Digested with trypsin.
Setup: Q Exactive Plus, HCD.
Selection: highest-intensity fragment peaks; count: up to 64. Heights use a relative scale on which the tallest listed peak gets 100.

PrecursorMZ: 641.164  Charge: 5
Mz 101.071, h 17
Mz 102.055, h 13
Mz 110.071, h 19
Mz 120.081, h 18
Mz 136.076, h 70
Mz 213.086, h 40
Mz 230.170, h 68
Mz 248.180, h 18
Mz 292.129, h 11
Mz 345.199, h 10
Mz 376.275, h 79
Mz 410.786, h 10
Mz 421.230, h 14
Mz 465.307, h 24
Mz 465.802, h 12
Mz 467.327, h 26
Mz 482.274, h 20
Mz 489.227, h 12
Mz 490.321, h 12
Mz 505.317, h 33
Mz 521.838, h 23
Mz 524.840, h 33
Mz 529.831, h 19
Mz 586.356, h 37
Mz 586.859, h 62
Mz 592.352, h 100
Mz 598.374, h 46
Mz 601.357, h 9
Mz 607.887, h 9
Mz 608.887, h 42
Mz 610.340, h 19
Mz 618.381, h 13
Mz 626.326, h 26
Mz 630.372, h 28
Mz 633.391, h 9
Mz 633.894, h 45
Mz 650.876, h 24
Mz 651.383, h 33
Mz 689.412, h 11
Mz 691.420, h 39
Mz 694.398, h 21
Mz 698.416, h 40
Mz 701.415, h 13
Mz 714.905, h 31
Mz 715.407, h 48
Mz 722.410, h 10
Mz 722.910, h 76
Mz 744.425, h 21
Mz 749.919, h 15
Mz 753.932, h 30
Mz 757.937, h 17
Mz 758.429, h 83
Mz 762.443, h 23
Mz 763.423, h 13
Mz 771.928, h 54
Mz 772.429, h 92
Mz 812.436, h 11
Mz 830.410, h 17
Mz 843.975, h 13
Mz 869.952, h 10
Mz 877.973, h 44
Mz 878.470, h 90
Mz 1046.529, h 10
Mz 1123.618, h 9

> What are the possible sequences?
[TMT6plex]-K[TMT6plex]QTIENSQGAYQEAFDISK[TMT6plex]K[TMT6plex]
Probability correct: 0.99

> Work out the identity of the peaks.
m/z 376.275: y1
m/z 410.786: y3^2
m/z 467.327: y4^2
m/z 524.840: y5^2
m/z 598.374: y6^2
m/z 633.894: y7^2
m/z 698.416: y8^2
m/z 762.443: y9^2
m/z 843.975: y10^2
m/z 465.307: b4^2
m/z 529.831: b5^2
m/z 586.859: b6^2
m/z 630.372: b7^2
m/z 694.398: b8^2
m/z 722.910: b9^2
m/z 758.429: b10^2
m/z 689.412: y8-H2O^2
m/z 753.932: y9-NH3^2
m/z 749.919: b10-NH3^2
m/z 292.129: internal GAY
m/z 101.071: Imm-Q
m/z 102.055: Imm-E
m/z 120.081: Imm-F
m/z 136.076: Imm-Y
m/z 230.170: intact tag

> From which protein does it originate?
14-3-3 protein theta (YWHAQ, Q5ZMD1), residues 139 to 158.